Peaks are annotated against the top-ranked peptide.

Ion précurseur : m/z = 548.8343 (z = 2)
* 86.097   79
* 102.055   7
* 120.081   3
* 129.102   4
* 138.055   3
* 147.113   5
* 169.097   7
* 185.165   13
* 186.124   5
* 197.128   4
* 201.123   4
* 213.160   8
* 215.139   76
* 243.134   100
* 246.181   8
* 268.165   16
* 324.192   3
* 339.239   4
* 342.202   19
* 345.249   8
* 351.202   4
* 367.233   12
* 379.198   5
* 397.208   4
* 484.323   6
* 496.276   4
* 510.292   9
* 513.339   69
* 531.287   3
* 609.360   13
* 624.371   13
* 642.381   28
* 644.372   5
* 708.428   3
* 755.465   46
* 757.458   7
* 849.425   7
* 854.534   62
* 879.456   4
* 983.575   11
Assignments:
147.113,y1 +K
246.181,y2 +V
345.249,y3 +V
513.339,y5 +PA
642.381,y6 +E
755.465,y7 +L
854.534,y8 +V
983.575,y9 +E
243.134,b2 +LE
342.202,b3 +V
129.102,y1-H2O
624.371,y6-H2O
324.192,b3-H2O
215.139,a2
169.097,internal PA
185.165,internal VL-CO
213.160,internal VL
268.165,internal PAV
367.233,internal PAVV
397.208,internal EPAV
86.097,immonium L/I
102.055,immonium E
Candidates:
  LEVLEPAVVK (0.99)
Calculated mass: 1095.6540 Da; Mass error: +0.1 ppm; Share of listed intensity explained: 86%; Bond coverage: 8 of 9; Source protein: Thermosome subunit (ths, A0A2K5ANY4); Protein positions: 497-506; Species: Candidatus Nitrosocaldus; Measured neutral mass: 1095.654 Da; Order not fixed by the main ion series: P6-A7

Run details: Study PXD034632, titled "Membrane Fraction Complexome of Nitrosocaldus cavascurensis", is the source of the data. The sample is from Candidatus Nitrosocaldus cavascurensis. The sample: material: cell membrane fraction; medium: freshwater medium with 1 mM ammonium chloride and 1 mM pyruvate; setting: bioreactor batch culture at 68 °C, pH 7.0; extract: n-dodecyl-beta-D-maltoside solubilized membrane proteins, blue-native PAGE gel bands. The protease used was trypsin. The mass spectrometer was Q Exactive HF. Charge deconvolution was applied to those fragments whose charge was readable.